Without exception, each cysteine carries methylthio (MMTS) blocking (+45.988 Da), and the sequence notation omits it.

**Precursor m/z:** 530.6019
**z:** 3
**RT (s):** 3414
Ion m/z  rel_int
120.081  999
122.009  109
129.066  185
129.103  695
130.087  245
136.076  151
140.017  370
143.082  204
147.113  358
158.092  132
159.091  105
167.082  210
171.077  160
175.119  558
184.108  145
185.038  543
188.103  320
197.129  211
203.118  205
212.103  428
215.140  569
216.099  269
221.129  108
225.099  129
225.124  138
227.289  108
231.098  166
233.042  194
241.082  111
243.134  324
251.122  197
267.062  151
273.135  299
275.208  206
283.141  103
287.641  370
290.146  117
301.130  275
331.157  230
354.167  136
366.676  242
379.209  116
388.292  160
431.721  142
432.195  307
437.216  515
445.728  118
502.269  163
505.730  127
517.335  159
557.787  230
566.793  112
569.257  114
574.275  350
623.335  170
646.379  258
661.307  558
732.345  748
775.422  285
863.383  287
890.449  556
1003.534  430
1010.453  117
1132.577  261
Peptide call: NTELELDEEELKK (99%)
Mods: none
Elemental formula: C67H112N16O28
Theoretical neutral mass: 1588.7832 Da
Precursor mass error: +0.4 ppm
Intensity explained: 34%
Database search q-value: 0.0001
Assignments: y1 at 147.113 | y2 at 275.208 | y3 at 388.292 | y4 at 517.335 | y5 at 646.379 | y6 at 775.422 | y7 at 890.449 | y7(2+) at 445.728 | y8 at 1003.534 | y8(2+) at 502.269 | y9 at 1132.577 | y9(2+) at 566.793 | y10(2+) at 623.335 | b2 at 216.099 | y1-H2O at 129.103 | y1-NH3 at 130.087 | y6-H2O(2+) at 379.209 | y7-NH3(2+) at 437.216 | y9-H2O(2+) at 557.787 | b5-H2O at 569.257 | a2 at 188.103

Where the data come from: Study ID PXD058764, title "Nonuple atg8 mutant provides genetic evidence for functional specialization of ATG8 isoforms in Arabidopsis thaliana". Sample species: Arabidopsis thaliana. Sample details: strain: Col-0; material: seedlings, 7-day-old; extract: streptavidin pull-down of biotinylated proteins, on-bead trypsin digest. Proteins were proteolysed with trypsin. The spectra come from Orbitrap Exploris 480, and fragmentation was by HCD.